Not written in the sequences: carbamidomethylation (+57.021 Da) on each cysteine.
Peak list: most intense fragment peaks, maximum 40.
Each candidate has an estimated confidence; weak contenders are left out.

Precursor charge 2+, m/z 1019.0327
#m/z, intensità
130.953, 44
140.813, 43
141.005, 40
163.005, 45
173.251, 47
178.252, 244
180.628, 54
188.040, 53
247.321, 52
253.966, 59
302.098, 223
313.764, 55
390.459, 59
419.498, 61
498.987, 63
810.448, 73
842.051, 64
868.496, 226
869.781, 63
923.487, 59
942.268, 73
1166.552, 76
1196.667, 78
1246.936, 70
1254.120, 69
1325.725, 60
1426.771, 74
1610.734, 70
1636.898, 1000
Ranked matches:
#1 GEDVPLTEQTVSQVLQSAK[+8.0142], 90%
Formula: C80[13C]6H145N21[15N]2O33 | Monoisotopic mass: 2036.0517 Da | Explained intensity: 54% | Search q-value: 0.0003 | Protein's organism: Homo sapiens | Neutral mass: 2036.051 Da | Order not shown by the fragments: G1-D3, P5-L6, Q9-V11, S12-K19
What each peak is: 1636.898: y15, 868.496: y8, 302.098: b3, 1196.667: y11, 1426.771: y13, 810.448: y15-NH3++, 1325.725: y12

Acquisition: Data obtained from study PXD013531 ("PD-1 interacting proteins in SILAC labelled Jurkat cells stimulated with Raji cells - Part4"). Organism(s): Homo sapiens. Proteins were proteolysed with trypsin. Instrument used: Orbitrap Fusion Lumos. The peak lists were processed by MaxQuant, which moves fragments of known charge to their 1+ m/z.